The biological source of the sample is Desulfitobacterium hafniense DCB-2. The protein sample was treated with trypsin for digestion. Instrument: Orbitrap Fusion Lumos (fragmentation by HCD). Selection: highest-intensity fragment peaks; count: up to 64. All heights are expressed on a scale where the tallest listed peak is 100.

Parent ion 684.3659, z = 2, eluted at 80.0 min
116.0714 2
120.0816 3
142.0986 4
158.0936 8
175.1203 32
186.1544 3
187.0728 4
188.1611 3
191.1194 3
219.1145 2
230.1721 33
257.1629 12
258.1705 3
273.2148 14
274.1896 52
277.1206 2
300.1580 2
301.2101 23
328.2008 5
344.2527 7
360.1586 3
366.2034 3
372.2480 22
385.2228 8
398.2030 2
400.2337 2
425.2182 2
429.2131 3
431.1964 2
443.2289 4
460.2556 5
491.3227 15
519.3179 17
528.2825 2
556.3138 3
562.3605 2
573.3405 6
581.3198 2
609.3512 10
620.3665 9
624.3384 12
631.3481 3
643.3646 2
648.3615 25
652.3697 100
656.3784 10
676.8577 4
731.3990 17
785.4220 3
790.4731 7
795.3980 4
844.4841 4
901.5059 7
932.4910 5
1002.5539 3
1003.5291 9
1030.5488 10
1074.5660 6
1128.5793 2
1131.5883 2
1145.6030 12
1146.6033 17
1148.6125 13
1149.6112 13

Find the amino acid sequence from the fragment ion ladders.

Precursor m/z 684.3659, charge 2+, neutral mass 1366.717 Da.

Here is the y series, read from the C-terminus and starting from water plus a proton (19.018):
y1 175.1203: +156.1025 = R
y2 274.1896: +99.0693 = V
y? 460.2556: +186.0660 = possibly W, or A + D, or E + G (order not shown)
y? 573.3405: +113.0849 = L/I
From the last y ion to the intact peptide (MH+): 794.38 = unidentified residues

b series, reading in from the N-terminus, initial value a proton (1.007):
b1 301.2101: +300.2028 = A with the terminal +229.16
b2 372.2480: +71.0379 = A
b3 519.3179: +147.0699 = F
b4 648.3615: +129.0436 = E
b5 795.3980: +147.0365 = M(+15.99)

Reading, N- to C-terminus: (+229.16)-AAFEM(+15.99)L{186.0660}VR (unresolved stretches are given as masses). I and L are not distinguished.

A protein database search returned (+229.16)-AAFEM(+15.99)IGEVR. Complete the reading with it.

186.0660 Da is GE, whose residues add up to 186.064.
Its calculated mass is 1366.712 Da, and the precursor gives 1366.717.

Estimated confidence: 99%
Interpreted peaks: 175.12 y1 | 274.19 y2 | 460.26 y4 | 573.34 y5 | 425.22 y7++ | 301.21 b1 | 372.25 b2 | 519.32 b3 | 648.36 b4 | 795.40 b5 | 158.09 y1-NH3 | 257.16 y2-NH3 | 385.22 y3-H2O | 443.23 y4-NH3 | 556.31 y5-NH3 | 656.38 y6-CH4SO | 785.42 y7-CH4SO | 932.49 y8-CH4SO | 1003.53 y9-CH4SO | 731.40 b5-CH4SO | 844.48 b6-CH4SO | 901.51 b7-CH4SO | 1030.55 b8-CH4SO | 273.21 a1 | 344.25 a2 | 491.32 a3 | 620.37 a4 | 652.37 p-CH4SO++ | 187.07 internal-GE | 191.12 internal-AF-CO | 219.11 internal-AF | 277.12 internal-FE | 300.16 internal-IGE | 120.08 immonium F | 230.17 cleaved tag